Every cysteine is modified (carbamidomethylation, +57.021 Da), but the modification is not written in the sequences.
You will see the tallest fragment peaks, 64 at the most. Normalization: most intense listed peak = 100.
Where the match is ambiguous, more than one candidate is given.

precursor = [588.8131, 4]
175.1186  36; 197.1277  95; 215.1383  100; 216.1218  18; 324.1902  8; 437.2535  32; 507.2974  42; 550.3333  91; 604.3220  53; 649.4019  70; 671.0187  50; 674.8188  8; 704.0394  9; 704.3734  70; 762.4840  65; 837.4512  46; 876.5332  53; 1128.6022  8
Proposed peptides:
  EIVAEHGFELVDHNLVLYVR | confident
Mods: none; Formula: C108H166N28O31; Monoisotopic mass: 2351.2274 Da; Precursor mass error: -1.7 ppm; Explained intensity: 78%; Cleavages seen: 12 of 19; Source protein: Ferric uptake regulation protein (fur, Q52083); Location: 112-131; Measured neutral mass: 2351.223 Da; Order not shown by the fragments: E1-I2, A4-E5, G7-V11, Y18-V19
What each peak is: 175.1186 [y1], 437.2535 [y3], 550.3333 [y4], 649.4019 [y5], 762.4840 [y6], 876.5332 [y7], 507.2974 [y8²⁺], 1128.6022 [y9], 837.4512 [y14²⁺], 604.3220 [y15³⁺], 671.0187 [y17³⁺], 704.0394 [y18³⁺], 324.1902 [b3-H2O], 215.1383 [a2]

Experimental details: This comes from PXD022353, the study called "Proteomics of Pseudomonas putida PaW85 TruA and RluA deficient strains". Derived from Pseudomonas putida KT2440. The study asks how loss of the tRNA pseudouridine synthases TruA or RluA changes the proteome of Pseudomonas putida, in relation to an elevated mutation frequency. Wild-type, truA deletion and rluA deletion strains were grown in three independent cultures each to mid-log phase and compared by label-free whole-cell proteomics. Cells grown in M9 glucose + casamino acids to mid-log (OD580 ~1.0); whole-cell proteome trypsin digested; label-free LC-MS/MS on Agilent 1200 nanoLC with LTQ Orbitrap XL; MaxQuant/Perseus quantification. Sample conditions: strain: PaW85 (KT2440 isogenic); material: whole cells; genotype: rluA deletion; medium: M9 glucose + casamino acids; time: mid-log phase. The digest was prepared with trypsin. Note that the instrument was LTQ Orbitrap XL.